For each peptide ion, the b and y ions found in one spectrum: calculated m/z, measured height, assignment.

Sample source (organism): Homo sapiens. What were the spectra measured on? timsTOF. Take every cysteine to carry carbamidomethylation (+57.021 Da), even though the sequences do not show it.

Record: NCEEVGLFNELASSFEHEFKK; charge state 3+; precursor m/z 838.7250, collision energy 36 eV
275.081[60] (b2)
404.123[100] (b3)
533.166[51] (b4)
605.299[51] (y10 2+)
632.234[48] (b5)
689.256[17] (b6)
856.918[57] (y14 2+)
941.970[51] (y16 2+)
991.505[44] (y17 2+)
1056.026[43] (y18 2+)
1120.547[38] (y19 2+)
1138.553[60] (y9)
1200.562[60] (y20 2+)
1209.590[33] (y10)

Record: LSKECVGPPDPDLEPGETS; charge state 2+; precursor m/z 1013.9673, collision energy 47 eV
393.162[76] (y4)
490.214[100] (y5)
618.292[92] (b5)
619.257[86] (y6)
717.360[45] (b6)
774.381[66] (b7)
944.421[90] (y9)
1083.514[25] (b10)
1253.553[61] (y12)
1537.720[86] (b14)

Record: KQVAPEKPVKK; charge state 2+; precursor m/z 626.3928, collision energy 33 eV
275.208[54] (y2)
356.229[11] (b3)
427.266[44] (b4)
471.329[14] (y4)
599.424[48] (y5)
781.457[21] (b7)
825.519[100] (y7)
896.556[69] (y8)
977.578[40] (b9)
995.625[52] (y9)
1105.673[57] (b10)

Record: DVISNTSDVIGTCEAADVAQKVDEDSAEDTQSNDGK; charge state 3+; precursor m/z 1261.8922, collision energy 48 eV
415.219[100] (b4)
630.309[44] (b6)
832.368[59] (b8)
931.437[34] (b9)
1044.521[79] (b10)
1101.542[51] (b11)
1259.584[45] (b24 2+)
1370.578[70] (y26 2+)

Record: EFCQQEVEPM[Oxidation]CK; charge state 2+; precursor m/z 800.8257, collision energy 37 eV
307.143[35] (y2)
551.232[72] (y4)
680.274[100] (y5)
693.266[77] (b5)
779.343[31] (y6)
908.385[74] (y7)
1050.420[75] (b8)